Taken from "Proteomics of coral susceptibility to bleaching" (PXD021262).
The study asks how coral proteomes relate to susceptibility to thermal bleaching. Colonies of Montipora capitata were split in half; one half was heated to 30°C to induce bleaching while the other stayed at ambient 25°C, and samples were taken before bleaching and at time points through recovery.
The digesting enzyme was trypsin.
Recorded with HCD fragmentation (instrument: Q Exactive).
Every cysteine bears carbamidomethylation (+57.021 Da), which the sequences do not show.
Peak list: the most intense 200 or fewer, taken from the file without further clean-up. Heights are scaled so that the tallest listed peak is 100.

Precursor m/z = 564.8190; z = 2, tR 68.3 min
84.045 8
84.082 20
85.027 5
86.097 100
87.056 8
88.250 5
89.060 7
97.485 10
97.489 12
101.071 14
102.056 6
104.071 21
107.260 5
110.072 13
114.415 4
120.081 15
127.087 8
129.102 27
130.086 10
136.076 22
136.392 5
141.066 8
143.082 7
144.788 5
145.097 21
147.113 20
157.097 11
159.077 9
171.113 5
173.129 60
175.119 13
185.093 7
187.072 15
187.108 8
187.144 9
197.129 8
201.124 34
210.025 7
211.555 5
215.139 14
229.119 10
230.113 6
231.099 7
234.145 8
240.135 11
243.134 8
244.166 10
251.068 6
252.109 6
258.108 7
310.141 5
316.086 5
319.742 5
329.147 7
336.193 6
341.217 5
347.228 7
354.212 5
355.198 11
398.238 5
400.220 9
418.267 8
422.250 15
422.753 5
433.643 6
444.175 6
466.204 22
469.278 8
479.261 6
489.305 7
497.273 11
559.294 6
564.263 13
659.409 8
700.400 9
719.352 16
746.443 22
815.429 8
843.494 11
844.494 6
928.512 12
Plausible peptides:
1. ADVPSGLAAISK [65%]
2. ADVPSGIAAISK [30%]
Neutral mass: 1127.623 Da
Fragment ions under the best match: 84.082: imm K-NH3 | 86.097: imm L/I | 129.102: y1-H2O+ | 130.086: y1-NH3+ | 147.113: y1+ | 159.077: a2+ | 187.072: b2+ | 234.145: y2+ | 347.228: y3+ | 355.198: int PSGL | 418.267: y4+ | 422.250: y9++ | 422.753: y9++ isotope | 489.305: y5+ | 497.273: int PSGLAA | 659.409: y7+ | 746.443: y8+ | 843.494: y9+ | 844.494: y9+ isotope